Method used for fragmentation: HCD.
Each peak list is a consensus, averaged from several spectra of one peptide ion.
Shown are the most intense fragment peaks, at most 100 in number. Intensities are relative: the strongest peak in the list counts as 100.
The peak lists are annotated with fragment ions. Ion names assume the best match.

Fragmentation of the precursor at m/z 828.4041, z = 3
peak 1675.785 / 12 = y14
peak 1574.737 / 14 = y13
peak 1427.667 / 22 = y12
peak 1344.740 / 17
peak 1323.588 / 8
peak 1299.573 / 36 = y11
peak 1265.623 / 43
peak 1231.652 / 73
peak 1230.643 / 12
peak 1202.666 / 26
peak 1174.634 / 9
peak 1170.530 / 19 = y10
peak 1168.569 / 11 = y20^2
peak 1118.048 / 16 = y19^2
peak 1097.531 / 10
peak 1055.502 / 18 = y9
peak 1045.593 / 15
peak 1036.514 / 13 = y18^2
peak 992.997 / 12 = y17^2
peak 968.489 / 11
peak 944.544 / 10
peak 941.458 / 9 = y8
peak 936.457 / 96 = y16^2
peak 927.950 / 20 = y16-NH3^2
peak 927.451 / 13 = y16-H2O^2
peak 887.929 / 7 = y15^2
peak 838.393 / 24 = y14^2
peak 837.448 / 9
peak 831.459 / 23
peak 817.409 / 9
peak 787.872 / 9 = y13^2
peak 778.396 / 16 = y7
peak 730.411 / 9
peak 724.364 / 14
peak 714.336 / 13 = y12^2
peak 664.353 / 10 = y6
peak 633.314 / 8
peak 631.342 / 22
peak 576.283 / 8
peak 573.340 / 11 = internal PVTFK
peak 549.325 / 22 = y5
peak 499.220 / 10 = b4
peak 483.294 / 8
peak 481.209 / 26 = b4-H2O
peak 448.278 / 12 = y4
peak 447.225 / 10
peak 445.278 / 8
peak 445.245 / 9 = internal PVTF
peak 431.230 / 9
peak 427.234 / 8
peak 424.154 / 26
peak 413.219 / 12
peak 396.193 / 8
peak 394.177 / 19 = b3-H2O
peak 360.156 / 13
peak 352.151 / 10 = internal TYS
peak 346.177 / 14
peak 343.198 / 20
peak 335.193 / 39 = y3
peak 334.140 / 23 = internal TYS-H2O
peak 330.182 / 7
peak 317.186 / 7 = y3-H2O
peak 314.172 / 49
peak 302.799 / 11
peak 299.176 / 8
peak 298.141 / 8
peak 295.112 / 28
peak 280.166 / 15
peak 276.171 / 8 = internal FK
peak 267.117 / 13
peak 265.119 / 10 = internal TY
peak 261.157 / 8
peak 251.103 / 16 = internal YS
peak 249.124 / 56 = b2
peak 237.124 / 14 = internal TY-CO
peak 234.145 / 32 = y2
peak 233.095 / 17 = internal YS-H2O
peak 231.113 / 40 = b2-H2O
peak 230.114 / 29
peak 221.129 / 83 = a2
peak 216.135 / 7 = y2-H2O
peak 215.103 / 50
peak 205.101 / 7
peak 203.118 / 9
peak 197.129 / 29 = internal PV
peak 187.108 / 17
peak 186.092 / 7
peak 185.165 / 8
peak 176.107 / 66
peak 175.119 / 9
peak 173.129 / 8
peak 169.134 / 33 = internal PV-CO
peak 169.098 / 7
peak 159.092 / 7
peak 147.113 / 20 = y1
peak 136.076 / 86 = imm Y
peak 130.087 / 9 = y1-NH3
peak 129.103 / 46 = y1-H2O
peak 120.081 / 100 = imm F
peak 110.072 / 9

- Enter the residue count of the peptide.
  21 residues long.

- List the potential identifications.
  FTYSLPVTFKEDNYNDTLTSK (prob. 99%)

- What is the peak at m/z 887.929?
  For m/z 887.929, the assignment is y15^2: the last 15 residues (VTFKEDNYNDTLTSK), charge 2+.

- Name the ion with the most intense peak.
  At m/z 120.081 the ion is imm F, which denotes the immonium ion of phenylalanine.

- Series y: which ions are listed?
  y1, y2, y3, y4, y5, y6, y7, y8, y9, y10, y11, y12, y13, y14, y15, y16, y17, y18, y19 and y20.

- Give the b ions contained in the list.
  b2 and b4.